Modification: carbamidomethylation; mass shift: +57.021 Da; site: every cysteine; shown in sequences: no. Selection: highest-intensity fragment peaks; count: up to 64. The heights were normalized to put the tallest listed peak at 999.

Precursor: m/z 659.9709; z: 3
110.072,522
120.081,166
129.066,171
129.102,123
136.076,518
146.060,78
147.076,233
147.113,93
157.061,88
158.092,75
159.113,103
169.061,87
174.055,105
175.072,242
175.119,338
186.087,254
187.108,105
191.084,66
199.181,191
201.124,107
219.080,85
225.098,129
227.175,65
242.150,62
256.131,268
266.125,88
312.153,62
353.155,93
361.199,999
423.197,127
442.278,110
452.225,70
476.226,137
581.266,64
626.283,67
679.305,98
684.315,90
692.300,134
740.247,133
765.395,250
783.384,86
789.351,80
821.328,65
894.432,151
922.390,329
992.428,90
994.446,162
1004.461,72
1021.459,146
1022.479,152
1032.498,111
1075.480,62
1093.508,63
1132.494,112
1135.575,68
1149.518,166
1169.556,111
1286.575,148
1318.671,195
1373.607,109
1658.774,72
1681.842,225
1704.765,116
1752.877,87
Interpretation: SSVSMLSHQVTETDDWR
Confidence: secure
Not ruled out: none found
Molecular formula: C82H128N24O31S | Theoretical neutral mass: 1976.8898 Da | Error: +0.5 ppm | Bonds covered: 11 of 16 | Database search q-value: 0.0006 | Residues the ladder does not order: S4-L6, T11-E12, T13-D14
Ions assigned: 110.072: imm. H; 147.076: a2; 157.061: b2-H2O; 158.092: y1-NH3; 159.113: SV-CO internal; 175.072: b2; 175.119: y1; 187.108: SV internal; 191.084: SM-CO internal; 201.124: LS internal; 219.080: SM internal; 225.098: SH internal; 256.131: b3-H2O; 266.125: HQ internal; 353.155: SHQ internal; 361.199: y2; 452.225: SHQV internal; 476.226: y3; 692.300: y5; 922.390: y7; 1021.459: y8; 1132.494: y9-NH3; 1149.518: y9; 1286.575: y10; 1373.607: y11; 1704.765: y14

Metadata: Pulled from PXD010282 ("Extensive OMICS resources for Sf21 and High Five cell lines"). Species listed for the study: Spodoptera frugiperda and Trichoplusia ni. Sample conditions: strain: Sf21; material: cells; extract: tryptic peptides, high pH reversed-phase prefractionated; method: MaxQuant Andromeda peak list, HCD FTMS. The enzyme used for digestion was trypsin. The peak lists were processed by MaxQuant, which moves fragments of known charge to their 1+ m/z.